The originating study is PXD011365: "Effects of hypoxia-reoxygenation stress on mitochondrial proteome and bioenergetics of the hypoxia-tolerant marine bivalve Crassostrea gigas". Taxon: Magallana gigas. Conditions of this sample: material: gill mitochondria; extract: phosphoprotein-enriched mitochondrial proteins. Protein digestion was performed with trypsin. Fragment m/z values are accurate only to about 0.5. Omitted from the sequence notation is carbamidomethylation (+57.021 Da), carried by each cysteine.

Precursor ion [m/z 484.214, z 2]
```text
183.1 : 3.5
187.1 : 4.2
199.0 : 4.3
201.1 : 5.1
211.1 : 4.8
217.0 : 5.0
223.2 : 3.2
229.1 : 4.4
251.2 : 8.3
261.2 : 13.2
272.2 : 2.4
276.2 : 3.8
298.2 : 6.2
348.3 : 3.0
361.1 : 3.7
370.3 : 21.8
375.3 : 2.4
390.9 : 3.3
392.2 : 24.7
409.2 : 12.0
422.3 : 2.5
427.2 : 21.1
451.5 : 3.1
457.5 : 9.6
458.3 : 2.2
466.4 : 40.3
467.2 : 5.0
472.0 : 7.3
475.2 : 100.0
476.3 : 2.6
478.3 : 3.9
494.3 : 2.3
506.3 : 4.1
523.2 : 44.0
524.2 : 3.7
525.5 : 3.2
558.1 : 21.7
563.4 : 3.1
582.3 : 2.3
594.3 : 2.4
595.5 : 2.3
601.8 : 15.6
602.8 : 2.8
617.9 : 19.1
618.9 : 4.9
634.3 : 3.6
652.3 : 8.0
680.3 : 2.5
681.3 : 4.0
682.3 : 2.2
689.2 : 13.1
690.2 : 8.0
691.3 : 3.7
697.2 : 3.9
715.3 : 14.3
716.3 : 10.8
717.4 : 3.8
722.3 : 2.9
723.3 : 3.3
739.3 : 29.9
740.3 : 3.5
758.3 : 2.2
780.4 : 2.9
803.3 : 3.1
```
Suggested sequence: EVSEMMNK
P(correct): 99%
PTMs: none; Chemical formula: C38H66N10O15S2; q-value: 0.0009; Residues whose order the peaks leave open: E1-V2, N7-K8
Fragment annotation:
mz,ion
261.2,y2
392.2,y3
523.2,y4
652.3,y5
739.3,y6
370.3,y6++
229.1,b2
634.3,y5-H2O
722.3,y6-NH3
211.1,b2-H2O
298.2,b3-H2O
427.2,b4-H2O
558.1,b5-H2O
689.2,b6-H2O
803.3,b7-H2O
201.1,a2
475.2,p-H2O++
524.2,y4 M+1
740.3,y6 M+1